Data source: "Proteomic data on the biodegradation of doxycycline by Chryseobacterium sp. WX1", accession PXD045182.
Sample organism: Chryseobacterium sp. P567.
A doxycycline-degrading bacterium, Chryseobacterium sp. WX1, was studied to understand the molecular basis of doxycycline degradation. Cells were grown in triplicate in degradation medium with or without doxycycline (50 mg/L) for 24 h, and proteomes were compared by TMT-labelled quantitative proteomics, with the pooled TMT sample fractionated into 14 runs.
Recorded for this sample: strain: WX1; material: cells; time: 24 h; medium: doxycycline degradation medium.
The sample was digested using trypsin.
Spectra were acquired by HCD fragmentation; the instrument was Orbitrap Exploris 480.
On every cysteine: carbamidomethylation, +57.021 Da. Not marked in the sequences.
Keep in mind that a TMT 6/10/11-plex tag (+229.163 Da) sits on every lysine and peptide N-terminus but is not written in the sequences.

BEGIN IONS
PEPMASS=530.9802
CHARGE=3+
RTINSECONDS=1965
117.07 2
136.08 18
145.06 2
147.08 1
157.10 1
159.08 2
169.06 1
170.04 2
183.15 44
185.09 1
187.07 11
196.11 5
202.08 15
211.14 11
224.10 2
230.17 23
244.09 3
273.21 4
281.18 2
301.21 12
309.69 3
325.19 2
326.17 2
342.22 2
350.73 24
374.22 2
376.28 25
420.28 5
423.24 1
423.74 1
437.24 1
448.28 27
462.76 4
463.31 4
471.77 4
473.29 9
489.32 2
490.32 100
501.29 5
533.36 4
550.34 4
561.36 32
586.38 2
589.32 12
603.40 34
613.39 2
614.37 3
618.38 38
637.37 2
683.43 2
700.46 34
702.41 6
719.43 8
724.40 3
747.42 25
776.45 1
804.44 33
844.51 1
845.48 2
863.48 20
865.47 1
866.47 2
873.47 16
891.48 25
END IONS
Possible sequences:
1) AFLGEGSPINK (99%)
Modifications: only the fixed ones | Chemical formula: C67[13C]8H121N15[15N]2O20 | Explained intensity: 84% | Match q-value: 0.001
Fragment assignments:
* 376.28 = y(1)
* 490.32 = y(2)
* 603.40 = y(3)
* 700.46 = y(4)
* 350.73 = y(4)²⁺
* 844.51 = y(6)
* 301.21 = b(1)
* 448.28 = b(2)
* 561.36 = b(3)
* 618.38 = b(4)
* 747.42 = b(5)
* 804.44 = b(6)
* 891.48 = b(7)
* 473.29 = y(2)-NH3
* 586.38 = y(3)-NH3
* 683.43 = y(4)-NH3
* 342.22 = y(4)-NH3²⁺
* 873.47 = b(7)-H2O
* 273.21 = a(1)
* 420.28 = a(2)
* 533.36 = a(3)
* 719.43 = a(5)
* 776.45 = a(6)
* 863.48 = a(7)
* 117.07 = internal GS-CO
* 145.06 = internal GS
* 157.10 = internal SP-CO
* 159.08 = internal GE-CO
* 169.06 = internal GE-H2O
* 183.15 = internal PI-CO
* 185.09 = internal SP
* 187.07 = internal GE
* 211.14 = internal PI
* 244.09 = internal GEG
* 325.19 = internal PIN
* 230.17 = intact tag